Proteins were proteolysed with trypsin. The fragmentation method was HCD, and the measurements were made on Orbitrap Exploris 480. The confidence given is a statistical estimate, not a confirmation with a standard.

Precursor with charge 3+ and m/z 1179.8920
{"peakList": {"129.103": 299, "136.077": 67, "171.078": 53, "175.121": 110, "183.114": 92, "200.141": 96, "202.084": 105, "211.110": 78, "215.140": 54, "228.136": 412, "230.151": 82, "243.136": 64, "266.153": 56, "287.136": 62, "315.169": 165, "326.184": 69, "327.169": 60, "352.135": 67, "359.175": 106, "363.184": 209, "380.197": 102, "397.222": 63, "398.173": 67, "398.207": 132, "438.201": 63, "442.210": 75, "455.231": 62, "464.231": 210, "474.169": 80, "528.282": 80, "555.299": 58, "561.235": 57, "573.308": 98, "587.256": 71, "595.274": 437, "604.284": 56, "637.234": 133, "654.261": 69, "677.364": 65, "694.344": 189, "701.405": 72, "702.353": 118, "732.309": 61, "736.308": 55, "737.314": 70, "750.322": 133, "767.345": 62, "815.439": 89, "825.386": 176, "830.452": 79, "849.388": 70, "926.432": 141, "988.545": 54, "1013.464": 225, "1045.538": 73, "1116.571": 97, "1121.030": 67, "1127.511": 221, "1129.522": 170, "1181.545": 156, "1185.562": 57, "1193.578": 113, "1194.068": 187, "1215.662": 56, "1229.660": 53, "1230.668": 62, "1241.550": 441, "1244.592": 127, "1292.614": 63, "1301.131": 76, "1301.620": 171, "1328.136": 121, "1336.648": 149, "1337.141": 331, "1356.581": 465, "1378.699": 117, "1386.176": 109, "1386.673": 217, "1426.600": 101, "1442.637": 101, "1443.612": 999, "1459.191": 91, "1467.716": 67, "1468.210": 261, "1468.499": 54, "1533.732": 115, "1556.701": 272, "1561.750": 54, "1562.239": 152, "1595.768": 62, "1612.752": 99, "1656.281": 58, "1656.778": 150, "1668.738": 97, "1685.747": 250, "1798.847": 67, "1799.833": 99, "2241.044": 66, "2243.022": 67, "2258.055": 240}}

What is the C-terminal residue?
R = arginine.

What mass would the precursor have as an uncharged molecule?
The neutral mass is 3536.654 Da, from (m/z − 1.00728) × 3.

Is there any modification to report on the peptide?
Yep: deamidation on N22.

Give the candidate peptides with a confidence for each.
LNSTGMYVANTKPGGFTIEISN(+0.98)NNSTMVMTGMR
Estimated probability: 0.95
Also possible: none

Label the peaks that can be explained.
  175.121 y1 +R
  363.184 y3 +GM
  464.231 y4 +T
  595.274 y5 +M
  694.344 y6 +V
  825.386 y7 +M
  926.432 y8 +T
  1013.464 y9 +S
  1127.511 y10 +N
  1241.550 y11 +N
  1356.581 y12 +N(+0.98)
  1443.612 y13 +S
  1556.701 y14 +I
  1685.747 y15 +E
  1798.847 y16 +I
  2258.055 y21
  1129.522 y21++
  1193.578 y22++ +K
  1301.131 y24++ +NT
  1336.648 y25++ +A
  1386.176 y26++ +V
  1467.716 y27++ +Y
  1561.750 y29++ +GM
  228.136 b2 +LN
  315.169 b3 +S
  604.284 b6 +TGM
  767.345 b7 +Y
  1426.600 y13-NH3
  1668.738 y15-NH3
  2241.044 y21-NH3
  1121.030 y21-NH3++
  1292.614 y24-NH3++
  1328.136 y25-NH3++
  1459.191 y27-NH3++
  211.110 b2-NH3
  398.207 b4-H2O
  455.231 b5-H2O
  587.256 b6-NH3
  750.322 b7-NH3
  849.388 b8-NH3
  200.141 a2
  202.084 NS internal
  215.140 TI internal
  230.151 TK internal
  243.136 IE internal
  287.136 ANT internal
  352.135 GMY internal
  359.175 PGGF internal
  573.308 PGGFTI internal
  136.077 imm. Y
  1337.141 y25++ iso1
  1386.673 y26++ iso1
  1562.239 y29++ iso1